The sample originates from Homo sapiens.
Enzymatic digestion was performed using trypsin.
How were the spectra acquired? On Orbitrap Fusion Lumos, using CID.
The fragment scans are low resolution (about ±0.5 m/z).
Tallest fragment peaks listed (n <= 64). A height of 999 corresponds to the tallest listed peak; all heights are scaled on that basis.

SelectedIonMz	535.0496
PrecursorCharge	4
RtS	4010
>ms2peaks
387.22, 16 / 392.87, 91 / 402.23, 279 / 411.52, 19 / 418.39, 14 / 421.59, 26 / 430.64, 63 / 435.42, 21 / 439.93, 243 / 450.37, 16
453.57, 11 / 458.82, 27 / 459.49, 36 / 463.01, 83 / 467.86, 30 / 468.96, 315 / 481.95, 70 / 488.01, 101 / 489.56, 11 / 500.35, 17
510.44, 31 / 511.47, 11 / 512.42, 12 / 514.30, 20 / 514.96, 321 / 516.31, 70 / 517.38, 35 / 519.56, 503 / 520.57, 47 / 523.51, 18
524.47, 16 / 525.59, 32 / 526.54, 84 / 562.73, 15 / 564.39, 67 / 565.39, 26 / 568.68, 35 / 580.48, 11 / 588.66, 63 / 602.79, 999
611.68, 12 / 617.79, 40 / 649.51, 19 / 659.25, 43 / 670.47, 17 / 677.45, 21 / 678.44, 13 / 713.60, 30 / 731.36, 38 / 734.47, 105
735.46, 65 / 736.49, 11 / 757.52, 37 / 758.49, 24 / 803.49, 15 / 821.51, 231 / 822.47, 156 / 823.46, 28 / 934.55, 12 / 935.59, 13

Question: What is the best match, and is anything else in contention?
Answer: (+229.16)-STPGLRPQHLSGLEM(+15.99)IR, very high, 99%

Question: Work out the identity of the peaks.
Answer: y_3 at 435.42, y_4 at 564.39, y_5 at 677.45, y_6 at 734.47, y_7 at 821.51, y_8^2 at 467.86, b_9^2 at 602.79, b_9^3 at 402.23, b_10^3 at 439.93, b_11^3 at 468.96, b_12^3 at 488.01, y_4+i at 565.39, y_6+i at 735.46, y_7+i at 822.47

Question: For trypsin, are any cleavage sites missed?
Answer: No missed sites.